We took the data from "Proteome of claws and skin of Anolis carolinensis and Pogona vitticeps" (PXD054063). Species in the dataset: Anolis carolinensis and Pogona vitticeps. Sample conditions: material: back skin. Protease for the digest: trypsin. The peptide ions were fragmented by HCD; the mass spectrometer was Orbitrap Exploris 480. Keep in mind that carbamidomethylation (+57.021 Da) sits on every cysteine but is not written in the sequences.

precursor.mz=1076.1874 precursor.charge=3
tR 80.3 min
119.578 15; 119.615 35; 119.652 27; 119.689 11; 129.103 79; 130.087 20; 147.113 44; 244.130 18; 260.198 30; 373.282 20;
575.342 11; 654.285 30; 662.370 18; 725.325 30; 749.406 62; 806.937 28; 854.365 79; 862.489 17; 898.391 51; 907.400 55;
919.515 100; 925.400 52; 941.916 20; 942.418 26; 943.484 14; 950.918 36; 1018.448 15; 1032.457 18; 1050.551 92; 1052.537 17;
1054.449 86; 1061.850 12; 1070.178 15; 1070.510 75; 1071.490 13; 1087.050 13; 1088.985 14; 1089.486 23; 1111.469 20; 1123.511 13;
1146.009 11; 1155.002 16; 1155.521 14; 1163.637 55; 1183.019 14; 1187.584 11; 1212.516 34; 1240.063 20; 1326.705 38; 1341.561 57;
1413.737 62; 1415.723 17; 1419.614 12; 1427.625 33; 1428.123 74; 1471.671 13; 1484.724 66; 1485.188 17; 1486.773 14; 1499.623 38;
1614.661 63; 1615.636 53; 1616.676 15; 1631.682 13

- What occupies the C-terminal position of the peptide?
  Lysine (K).

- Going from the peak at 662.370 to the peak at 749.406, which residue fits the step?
  The peaks are 87.036 apart, matching serine (S) with residue mass 87.032.

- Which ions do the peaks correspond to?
  147.11 → y1 +K
260.20 → y2 +I
373.28 → y3 +L
575.34 → y5 +SD
662.37 → y6 +S
749.41 → y7 +S
862.49 → y8 +I
919.52 → y9 +G
1050.55 → y10 +M
1163.64 → y11 +L
1326.71 → y12 +Y
1413.74 → y13 +S
806.94 → y15^2 +KA
943.48 → y18^2 +SAD
1087.05 → y21^2 +GTE
654.29 → b5
725.33 → b6 +A
854.37 → b7 +E
925.40 → b8 +A
1054.45 → b9 +E
1111.47 → b10 +G
1212.52 → b11 +T
1341.56 → b12 +E
1499.62 → b14 +SA
1614.66 → b15 +D
907.40 → b17^2 +KA
950.92 → b18^2 +S
1032.46 → b19^2 +Y
1088.99 → b20^2 +L
1183.02 → b22^2 +MG
1427.63 → b27^2
129.10 → y1-H2O
130.09 → y1-NH3
1471.67 → y28-NH3^2
898.39 → b17-H2O^2
941.92 → b18-H2O^2
1146.01 → b21-NH3^2
1070.18 → precursor-H2O^3
1070.51 → precursor-NH3^3
244.13 → internal-DK
942.42 → b18-H2O^2+i
1089.49 → b20^2+i
1428.12 → b27^2+i

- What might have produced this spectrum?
  1. (-17.03)-QREEQAEAEGTESADKASYLMGISSSDLIK [0.90]

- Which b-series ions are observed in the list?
  b5, b6, b7, b8, b9, b10, b11, b12, b14, b15, b17, b18, b19, b20, b22 and b27.

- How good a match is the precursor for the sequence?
  Against the calculated m/z of 1076.1734, the error is +13.0 ppm.

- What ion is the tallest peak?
  m/z 919.515 is assigned as y9, that is, the last 9 residues (GISSSDLIK), charge 1+.

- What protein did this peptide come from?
  LOW QUALITY PROTEIN: myosin-7B (MYH7B, A0ABM5G4M9, Pogona vitticeps), residues 429 to 458.